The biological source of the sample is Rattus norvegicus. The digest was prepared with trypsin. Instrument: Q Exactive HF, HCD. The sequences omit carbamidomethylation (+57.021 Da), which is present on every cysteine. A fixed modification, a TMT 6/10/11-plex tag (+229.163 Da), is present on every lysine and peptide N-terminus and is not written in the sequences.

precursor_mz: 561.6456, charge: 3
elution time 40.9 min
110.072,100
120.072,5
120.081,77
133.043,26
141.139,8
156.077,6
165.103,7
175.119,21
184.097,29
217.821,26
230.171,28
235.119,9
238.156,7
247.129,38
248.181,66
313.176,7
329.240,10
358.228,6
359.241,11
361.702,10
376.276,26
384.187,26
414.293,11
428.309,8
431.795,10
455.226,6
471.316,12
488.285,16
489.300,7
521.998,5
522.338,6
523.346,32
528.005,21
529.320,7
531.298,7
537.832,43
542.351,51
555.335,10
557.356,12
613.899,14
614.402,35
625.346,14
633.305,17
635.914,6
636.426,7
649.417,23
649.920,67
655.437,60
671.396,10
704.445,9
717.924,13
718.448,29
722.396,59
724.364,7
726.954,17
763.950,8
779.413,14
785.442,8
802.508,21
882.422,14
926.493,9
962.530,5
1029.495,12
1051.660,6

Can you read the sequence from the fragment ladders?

The 3+ precursor at m/z 561.6456 corresponds to a neutral mass of 1681.915 Da.

y series from the C-terminal end, starting value H2O + H+ (19.018):
y1 376.276: +357.258 = K(+229.16)
y2 523.346: +147.070 = F
y3 636.426: +113.080 = L/I
The whole peptide (MH+) lies 1046.50 above the last y ion, matching an unread stretch

b ladder (N-terminus first), start = proton (1.007):
b2 414.293: +413.286 = a gap, perhaps A + L/I, after taking off the terminal +229.16
b3 542.351: +128.058 = Q
b4 671.396: +129.045 = E
b5 785.442: +114.046 = N

b 785.442 plus y 636.426 differs from the neutral mass plus two protons by 262.06 = a gap, perhaps D + M(+15.99), or M + M

Together the steps give [gap 413.286]QEN[gap 262.06]LFK, with each open stretch written as its mass. I and L are not distinguished.

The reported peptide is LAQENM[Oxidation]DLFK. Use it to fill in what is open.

The gap of 413.286 is [TMT6plex]-LA, calculated 413.284.
The gap of 262.06 is M[Oxidation]D, calculated 262.062.
Total: 1681.911 Da calculated, 1681.915 Da from the precursor.

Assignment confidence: 99%
Peak assignments: 120.081 immonium F, 230.171 intact tag, 376.276 y1, 414.293 b2, 523.346 y2, 542.351 b3, 636.426 y3, 671.396 b4, 785.442 b5, 1029.495 b7-H2O